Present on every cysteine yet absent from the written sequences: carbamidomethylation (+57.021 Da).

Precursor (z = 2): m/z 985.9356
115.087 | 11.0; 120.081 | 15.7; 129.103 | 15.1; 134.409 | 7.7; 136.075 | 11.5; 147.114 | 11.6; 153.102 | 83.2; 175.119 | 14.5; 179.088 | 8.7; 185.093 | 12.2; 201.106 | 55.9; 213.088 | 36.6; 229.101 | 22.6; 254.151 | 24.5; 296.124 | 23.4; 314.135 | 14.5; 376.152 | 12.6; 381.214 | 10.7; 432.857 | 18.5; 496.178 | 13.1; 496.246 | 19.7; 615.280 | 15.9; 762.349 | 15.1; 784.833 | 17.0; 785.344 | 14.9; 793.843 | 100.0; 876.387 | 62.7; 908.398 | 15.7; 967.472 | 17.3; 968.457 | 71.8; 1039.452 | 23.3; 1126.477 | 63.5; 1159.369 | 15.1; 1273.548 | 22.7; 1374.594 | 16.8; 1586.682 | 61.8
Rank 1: GVPMPDTFSYGGHEDFSK
Conf.: firm, 99%
Modified residues: none; Precursor mass error: +2.5 ppm; Share of listed intensity explained: 67%; Protein: N-acetylaspartylglutamate synthase A (RIMKLA, Q8IXN7)
Peak assignments: F immonium (120.081); a2 (129.103); Y immonium (136.075); y1 (147.114); internal PD-CO (185.093); internal PM-CO (201.106); internal PD (213.088); internal PM (229.101); b3 (254.151); internal PDT-H2O (296.124); internal PDT (314.135); y3 (381.214); y4 (496.246); y6 (762.349); y14-H2O^2 (784.833); y14^2 (793.843); y8 (876.387); y9 (1039.452); y10 (1126.477); y11 (1273.548); y12 (1374.594); y14 (1586.682)

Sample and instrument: Biological source: Homo sapiens. Precursor fragmentation: HCD.